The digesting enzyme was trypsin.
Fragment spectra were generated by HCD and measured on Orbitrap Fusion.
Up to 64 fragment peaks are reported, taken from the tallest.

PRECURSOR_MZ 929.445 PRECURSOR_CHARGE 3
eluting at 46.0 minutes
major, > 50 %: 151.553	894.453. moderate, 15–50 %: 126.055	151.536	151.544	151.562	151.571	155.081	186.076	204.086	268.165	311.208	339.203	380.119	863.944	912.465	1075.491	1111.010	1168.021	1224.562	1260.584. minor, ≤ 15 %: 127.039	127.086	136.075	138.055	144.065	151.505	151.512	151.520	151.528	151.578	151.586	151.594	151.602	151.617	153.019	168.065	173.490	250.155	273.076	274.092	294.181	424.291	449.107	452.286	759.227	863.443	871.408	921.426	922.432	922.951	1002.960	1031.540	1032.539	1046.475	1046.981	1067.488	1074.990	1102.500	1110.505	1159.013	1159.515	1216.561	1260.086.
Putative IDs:
  GPLAIDAGSYTGSSGGYNSPHNKNFFK | strong
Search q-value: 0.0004
Peaks accounted for: y2 294.181, y8 1031.540, y17++ 921.426, y18++ 1002.960, y19++ 1046.475, y20++ 1074.990, y21++ 1110.505, y22++ 1168.021, y23++ 1224.562, y24++ 1260.086, b2 155.081, b3 268.165, b4 339.203, b5 452.286, y22-H2O++ 1159.013, y22-NH3++ 1159.515, b3-H2O 250.155, a2 127.086, a4 311.208, a5 424.291, immonium Y 136.075, y8 isotope 1032.539, y19++ isotope 1046.981, y20++ isotope 1075.491, y21++ isotope 1111.010